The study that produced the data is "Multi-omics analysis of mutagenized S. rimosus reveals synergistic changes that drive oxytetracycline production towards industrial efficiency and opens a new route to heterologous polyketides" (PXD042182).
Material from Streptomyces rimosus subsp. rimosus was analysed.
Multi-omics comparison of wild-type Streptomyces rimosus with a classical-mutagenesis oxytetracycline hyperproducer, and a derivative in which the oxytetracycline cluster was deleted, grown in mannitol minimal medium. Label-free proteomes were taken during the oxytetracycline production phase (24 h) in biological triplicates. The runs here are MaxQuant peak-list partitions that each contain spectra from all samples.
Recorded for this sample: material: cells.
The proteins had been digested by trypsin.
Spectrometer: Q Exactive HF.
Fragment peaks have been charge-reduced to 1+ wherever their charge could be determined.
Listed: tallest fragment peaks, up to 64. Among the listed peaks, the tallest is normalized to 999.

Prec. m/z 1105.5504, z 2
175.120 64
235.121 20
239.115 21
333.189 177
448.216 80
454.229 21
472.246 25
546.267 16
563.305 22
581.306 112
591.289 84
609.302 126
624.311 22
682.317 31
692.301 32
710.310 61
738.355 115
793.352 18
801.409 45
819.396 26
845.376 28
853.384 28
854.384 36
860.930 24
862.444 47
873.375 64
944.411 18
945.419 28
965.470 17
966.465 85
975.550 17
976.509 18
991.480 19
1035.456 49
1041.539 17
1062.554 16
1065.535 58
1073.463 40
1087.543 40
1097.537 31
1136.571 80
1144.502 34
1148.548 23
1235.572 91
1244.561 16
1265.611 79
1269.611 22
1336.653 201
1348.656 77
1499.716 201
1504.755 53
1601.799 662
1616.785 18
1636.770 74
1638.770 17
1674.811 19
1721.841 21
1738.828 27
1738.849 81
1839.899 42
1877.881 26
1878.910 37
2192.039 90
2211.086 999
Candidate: AAVETHPGVLSLGGGAVMDDGTR
Probability: 99%
PTMs: none; Elemental formula: C92H152N28O33S; Calculated monoisotopic mass: 2209.0797 Da; Share of listed intensity explained: 40%; Cleavages seen: 12 of 22; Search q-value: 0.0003; From protein: Shikimate kinase (aroK, A0ABY3ZAC2); Species: Streptomyces rimosus; Measured neutral mass: 2209.086 Da
Peak assignments:
m/z 175.120: y1 +R
m/z 333.189: y3 +GT
m/z 448.216: y4 +D
m/z 793.352: y7 +VMD
m/z 1035.456: y11
m/z 1148.548: y12 +L
m/z 1235.572: y13 +S
m/z 1348.656: y14 +L
m/z 1504.755: y16 +GV
m/z 1601.799: y17 +P
m/z 801.409: y17 2+
m/z 1738.849: y18 +H
m/z 1839.899: y19 +T
m/z 472.246: b5
m/z 609.302: b6 +H
m/z 862.444: b9 +PGV
m/z 1062.554: b11 +LS
m/z 1721.841: y18-NH3
m/z 860.930: y18-H2O 2+
m/z 454.229: b5-H2O
m/z 591.289: b6-H2O
m/z 581.306: a6